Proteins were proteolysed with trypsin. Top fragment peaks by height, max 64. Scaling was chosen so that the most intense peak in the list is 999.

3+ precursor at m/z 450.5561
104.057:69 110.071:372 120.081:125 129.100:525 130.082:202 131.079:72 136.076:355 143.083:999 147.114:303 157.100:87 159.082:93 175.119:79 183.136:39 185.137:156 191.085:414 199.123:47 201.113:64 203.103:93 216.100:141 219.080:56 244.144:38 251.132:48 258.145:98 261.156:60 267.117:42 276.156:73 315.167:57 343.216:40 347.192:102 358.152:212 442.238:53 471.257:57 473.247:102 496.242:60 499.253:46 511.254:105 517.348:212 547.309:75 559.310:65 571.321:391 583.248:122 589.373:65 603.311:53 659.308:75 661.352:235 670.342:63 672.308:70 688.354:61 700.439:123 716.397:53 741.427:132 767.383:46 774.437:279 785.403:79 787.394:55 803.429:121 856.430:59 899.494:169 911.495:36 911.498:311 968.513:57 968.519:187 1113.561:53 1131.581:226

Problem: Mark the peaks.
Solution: {"147.114": "y1", "276.156": "y2", "347.192": "y3", "547.309": "y5", "661.352": "y6", "774.437": "y7", "911.495": "y8", "968.513": "y9", "1131.581": "y10", "219.080": "b2", "258.145": "y2-H2O", "1113.561": "y10-H2O", "191.085": "a2", "315.167": "internal INS", "358.152": "internal YGH", "110.071": "Imm-H", "136.076": "Imm-Y"}

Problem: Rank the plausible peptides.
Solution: SMYGHINSLAEK
How sure: 0.99

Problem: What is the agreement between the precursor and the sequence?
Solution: The calculated m/z is 450.5555, so the error is +1.4 ppm.